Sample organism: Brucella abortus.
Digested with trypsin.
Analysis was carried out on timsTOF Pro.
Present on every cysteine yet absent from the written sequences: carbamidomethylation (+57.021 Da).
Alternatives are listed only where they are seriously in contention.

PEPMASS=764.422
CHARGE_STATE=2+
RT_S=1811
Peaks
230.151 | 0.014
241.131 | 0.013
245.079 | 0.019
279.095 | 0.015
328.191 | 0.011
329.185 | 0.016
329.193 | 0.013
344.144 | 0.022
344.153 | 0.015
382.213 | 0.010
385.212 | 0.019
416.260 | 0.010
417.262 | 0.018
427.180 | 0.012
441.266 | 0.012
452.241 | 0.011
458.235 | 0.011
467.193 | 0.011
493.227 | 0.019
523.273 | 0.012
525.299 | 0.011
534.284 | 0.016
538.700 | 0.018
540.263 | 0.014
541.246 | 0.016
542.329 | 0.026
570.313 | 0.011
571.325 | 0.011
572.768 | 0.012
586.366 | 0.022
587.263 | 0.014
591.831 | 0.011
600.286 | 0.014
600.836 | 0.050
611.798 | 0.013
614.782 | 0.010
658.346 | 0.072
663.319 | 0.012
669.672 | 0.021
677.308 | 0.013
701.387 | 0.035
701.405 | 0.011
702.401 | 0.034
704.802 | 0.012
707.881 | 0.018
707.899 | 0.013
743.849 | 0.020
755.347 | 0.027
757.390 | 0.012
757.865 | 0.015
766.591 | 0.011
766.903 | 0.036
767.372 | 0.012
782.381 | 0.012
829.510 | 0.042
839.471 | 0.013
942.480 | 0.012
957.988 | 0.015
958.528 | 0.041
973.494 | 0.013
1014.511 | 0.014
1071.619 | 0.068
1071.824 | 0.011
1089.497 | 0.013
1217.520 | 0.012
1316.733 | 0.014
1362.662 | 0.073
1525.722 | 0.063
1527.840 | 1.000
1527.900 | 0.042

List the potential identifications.
1. IVDELEKDGLIQR (confidence 99%)

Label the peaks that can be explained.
{"328.191": "b3", "416.260": "y3", "570.313": "b5", "586.366": "y5", "591.831": "y10-H2O++", "600.836": "y10++", "658.346": "y11++", "701.387": "y6", "707.881": "y12++", "942.480": "b8", "958.528": "y8", "1071.619": "y9", "1527.840": "parent"}

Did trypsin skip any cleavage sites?
The enzyme failed to cut after K7, giving a count of 1.

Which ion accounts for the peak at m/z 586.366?
The peak at m/z 586.366 comes from y5, that is, the last 5 residues (GLIQR), charge 1+.